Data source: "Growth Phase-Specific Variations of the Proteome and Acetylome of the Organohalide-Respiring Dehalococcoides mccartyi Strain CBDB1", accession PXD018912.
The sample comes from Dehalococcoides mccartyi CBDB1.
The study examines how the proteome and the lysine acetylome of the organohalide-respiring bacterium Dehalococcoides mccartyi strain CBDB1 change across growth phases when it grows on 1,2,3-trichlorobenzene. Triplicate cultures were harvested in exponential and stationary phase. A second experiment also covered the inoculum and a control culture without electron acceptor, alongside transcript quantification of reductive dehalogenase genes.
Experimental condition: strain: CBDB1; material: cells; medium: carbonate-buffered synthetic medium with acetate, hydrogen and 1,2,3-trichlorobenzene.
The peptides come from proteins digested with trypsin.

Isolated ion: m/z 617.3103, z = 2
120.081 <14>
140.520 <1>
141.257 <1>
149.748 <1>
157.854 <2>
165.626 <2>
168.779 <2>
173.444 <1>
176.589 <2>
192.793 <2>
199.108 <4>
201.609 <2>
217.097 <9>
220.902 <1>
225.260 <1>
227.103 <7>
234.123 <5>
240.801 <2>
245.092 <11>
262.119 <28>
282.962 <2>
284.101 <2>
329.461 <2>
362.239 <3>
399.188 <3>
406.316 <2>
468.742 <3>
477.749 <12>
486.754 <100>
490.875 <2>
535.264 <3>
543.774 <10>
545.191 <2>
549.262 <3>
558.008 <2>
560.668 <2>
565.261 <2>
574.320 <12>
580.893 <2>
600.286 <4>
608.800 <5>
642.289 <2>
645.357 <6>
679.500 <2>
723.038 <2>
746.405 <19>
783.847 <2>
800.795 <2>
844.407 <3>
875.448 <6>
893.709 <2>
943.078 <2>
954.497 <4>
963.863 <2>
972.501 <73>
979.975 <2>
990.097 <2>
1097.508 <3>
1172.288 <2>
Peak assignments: 120.081 [imm(F)], 199.108 [internal PE-CO], 227.103 [internal PE], 234.123 [a2], 245.092 [b2-NH3], 262.119 [b2], 362.239 [y3], 399.188 [internal PETA], 477.749 [y9-H2O^2], 486.754 [y9^2], 535.264 [y10-NH3^2], 543.774 [y10^2], 574.320 [y5], 608.800 [p-NH3^2], 642.289 [b6-H2O], 645.357 [y6], 746.405 [y7], 875.448 [y8], 954.497 [y9-H2O], 972.501 [y9]
Proposed peptide: FNPETAPDKSK (99%)
Modifications: none
Matched intensity: 79%
Bond coverage: 7 of 10
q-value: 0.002
From protein: Uncharacterized protein (cbdbA1245, A0A916NZA8)
Residues: 37-47
Taxon: Dehalococcoides mccartyi
Precursor neutral mass: 1232.606 Da
Order taken from the database: P7-D8, K9-K11